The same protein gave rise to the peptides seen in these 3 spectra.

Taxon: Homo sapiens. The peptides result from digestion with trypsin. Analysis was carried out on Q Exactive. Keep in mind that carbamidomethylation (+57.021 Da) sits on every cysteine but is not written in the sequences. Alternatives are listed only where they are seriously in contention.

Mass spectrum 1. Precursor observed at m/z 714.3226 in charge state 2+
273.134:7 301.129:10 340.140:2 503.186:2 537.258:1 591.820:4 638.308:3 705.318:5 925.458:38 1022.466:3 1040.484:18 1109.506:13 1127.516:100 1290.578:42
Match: HYSDSTVTSTSSR
Estimated probability: 99%
Other possibilities: none
Annotation:
273.134 7 a2
301.129 10 b2
340.140 2 ?
503.186 2 b4
537.258 1 y5
591.820 4 ?
638.308 3 y6
705.318 5 p-18^2
925.458 38 y9
1022.466 3 y10-18
1040.484 18 y10
1109.506 13 y11-18
1127.516 100 y11
1290.578 42 y12

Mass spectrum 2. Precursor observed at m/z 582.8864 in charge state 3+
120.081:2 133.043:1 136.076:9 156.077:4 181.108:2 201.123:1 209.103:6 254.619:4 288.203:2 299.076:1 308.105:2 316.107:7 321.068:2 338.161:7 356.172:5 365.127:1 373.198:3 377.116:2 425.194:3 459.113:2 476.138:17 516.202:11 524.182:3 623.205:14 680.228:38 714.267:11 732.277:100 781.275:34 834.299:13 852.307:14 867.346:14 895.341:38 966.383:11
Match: HAFCTDYATGFCCH
Estimated probability: 99%
Other possibilities: none
Annotation:
120.081 2 imm F
133.043 1 imm C(cam)
136.076 9 imm Y
156.077 4 y1
181.108 2 a2
201.123 1 ?
209.103 6 b2
254.619 4 ?
288.203 2 ?
299.076 1 ?
308.105 2 FC internal
316.107 7 y2
321.068 2 CC internal
338.161 7 b3-18
356.172 5 b3
365.127 1 GFC internal
373.198 3 ?
377.116 2 ?
425.194 3 ?
459.113 2 ?
476.138 17 y3
516.202 11 b4
524.182 3 FCTD internal
623.205 14 y4
680.228 38 y5
714.267 11 b6-18
732.277 100 b6
781.275 34 y6
834.299 13 y7-18
852.307 14 y7
867.346 14 a7
895.341 38 b7
966.383 11 b8

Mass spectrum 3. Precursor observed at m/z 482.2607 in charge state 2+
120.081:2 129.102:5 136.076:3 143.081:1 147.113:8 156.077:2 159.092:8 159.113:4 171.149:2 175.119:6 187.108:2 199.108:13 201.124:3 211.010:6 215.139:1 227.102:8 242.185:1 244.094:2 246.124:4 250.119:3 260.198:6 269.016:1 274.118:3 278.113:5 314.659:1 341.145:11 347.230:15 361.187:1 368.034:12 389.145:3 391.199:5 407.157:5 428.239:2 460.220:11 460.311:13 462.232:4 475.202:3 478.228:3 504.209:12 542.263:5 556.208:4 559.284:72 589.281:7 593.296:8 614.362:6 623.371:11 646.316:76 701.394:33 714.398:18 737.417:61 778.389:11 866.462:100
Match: PENYLSIK
Estimated probability: 99%
Other possibilities: none
Annotation:
120.081 2 ?
129.102 5 y1-18
136.076 3 imm Y
143.081 1 ?
147.113 8 y1
156.077 2 ?
159.092 8 ?
159.113 4 ?
171.149 2 ?
175.119 6 ?
187.108 2 ?
199.108 13 a2
201.124 3 LS internal
211.010 6 ?
215.139 1 ?
227.102 8 b2
242.185 1 y2-18
244.094 2 EN internal
246.124 4 ?
250.119 3 NY-28 internal
260.198 6 y2
269.016 1 ?
274.118 3 ?
278.113 5 NY internal
314.659 1 ?
341.145 11 b3
347.230 15 y3
361.187 1 ?
368.034 12 ?
389.145 3 ENY-18 internal
391.199 5 NYL internal
407.157 5 ENY internal
428.239 2 ?
460.220 11 ?
460.311 13 y4
462.232 4 ?
475.202 3 ?
478.228 3 NYLS internal
504.209 12 b4
542.263 5 ?
556.208 4 ?
559.284 72 ?
589.281 7 ?
593.296 8 ?
614.362 6 ?
623.371 11 y5
646.316 76 ?
701.394 33 ?
714.398 18 ?
737.417 61 y6
778.389 11 ?
866.462 100 y7

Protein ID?
Nidogen-2 (NID2, Q14112).

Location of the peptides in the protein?
HAFCTDYATGFCCH (498-511), PENYLSIK (638-645), HYSDSTVTSTSSR (671-683).

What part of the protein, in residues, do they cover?
Covered residues: 35/1375 (3%).